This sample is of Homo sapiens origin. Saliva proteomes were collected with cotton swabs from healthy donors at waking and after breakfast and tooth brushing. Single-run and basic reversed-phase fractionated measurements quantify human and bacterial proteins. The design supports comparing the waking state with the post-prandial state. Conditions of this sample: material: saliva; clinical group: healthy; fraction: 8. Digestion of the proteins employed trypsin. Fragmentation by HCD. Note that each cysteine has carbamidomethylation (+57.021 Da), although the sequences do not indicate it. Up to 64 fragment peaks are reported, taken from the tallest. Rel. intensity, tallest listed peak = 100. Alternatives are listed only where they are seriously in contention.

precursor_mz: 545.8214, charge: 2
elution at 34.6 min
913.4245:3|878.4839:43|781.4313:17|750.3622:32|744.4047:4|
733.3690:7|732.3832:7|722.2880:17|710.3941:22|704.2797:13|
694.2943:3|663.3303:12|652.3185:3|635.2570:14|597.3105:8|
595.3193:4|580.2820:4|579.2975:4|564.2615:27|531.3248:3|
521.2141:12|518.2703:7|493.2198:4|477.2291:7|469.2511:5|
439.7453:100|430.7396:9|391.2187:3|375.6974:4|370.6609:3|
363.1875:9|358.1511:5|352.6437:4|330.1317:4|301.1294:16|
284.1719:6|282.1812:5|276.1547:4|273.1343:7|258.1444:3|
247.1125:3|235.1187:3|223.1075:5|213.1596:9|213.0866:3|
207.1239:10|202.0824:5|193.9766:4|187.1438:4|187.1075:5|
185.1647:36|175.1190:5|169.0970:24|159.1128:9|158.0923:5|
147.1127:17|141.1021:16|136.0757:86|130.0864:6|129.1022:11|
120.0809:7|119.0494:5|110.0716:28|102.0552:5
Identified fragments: y1 (147.1127); y2 (284.1719); y4 (469.2511); y5 (597.3105); y6 (710.3941); y7 (781.4313); y7++ (391.2187); y8 (878.4839); y8++ (439.7453); b2 (213.1596); y1-H2O (129.1022); y1-NH3 (130.0864); y5-NH3 (580.2820); a2 (185.1647); internal PAI (282.1812); internal PAIQNA (595.3193); Imm-H (110.0716)
Best match: LVPAIQNAHK
Confidence: very high, 99%
Other contenders: none close
Modifications: none
Elemental formula: C49H83N15O13
Error: -1.1 ppm
Source protein: Tumor protein p63-regulated gene 1 protein (TPRG1, Q6ZUI0)
Protein positions: 219-228
Residues the ladder does not order: L1-V2, N7-A8